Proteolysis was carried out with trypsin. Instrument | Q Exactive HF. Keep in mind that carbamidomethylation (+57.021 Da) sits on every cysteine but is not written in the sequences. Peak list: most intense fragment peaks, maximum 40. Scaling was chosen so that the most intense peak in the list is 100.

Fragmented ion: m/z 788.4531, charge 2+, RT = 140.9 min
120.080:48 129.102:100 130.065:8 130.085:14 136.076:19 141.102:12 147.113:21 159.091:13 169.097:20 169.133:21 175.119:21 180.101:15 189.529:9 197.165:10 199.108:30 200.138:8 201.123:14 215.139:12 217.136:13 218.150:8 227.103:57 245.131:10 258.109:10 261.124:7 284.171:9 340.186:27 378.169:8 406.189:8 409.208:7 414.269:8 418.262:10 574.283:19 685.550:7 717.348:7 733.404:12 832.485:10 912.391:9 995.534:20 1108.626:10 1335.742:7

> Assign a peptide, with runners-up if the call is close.
KIPELYVDLSSIAK [firm]

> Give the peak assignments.
  129.102 y1-H2O
  130.085 y1-NH3
  136.076 immonium Y
  147.113 y1
  200.138 y2-H2O
  201.123 y2-NH3
  218.150 y2
  340.186 int IPE
  378.169 int YVD
  418.262 y4
  717.348 int PELYVD
  733.404 y7
  832.485 y8
  995.534 y9
  1108.626 y10

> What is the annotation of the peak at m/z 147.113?
It is y1 at m/z 147.113: the last residue (K), charge 1+.

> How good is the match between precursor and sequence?
The expected m/z is 788.4533, making the error -0.2 ppm.

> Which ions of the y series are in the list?
y1, y2, y4, y7, y8, y9 and y10.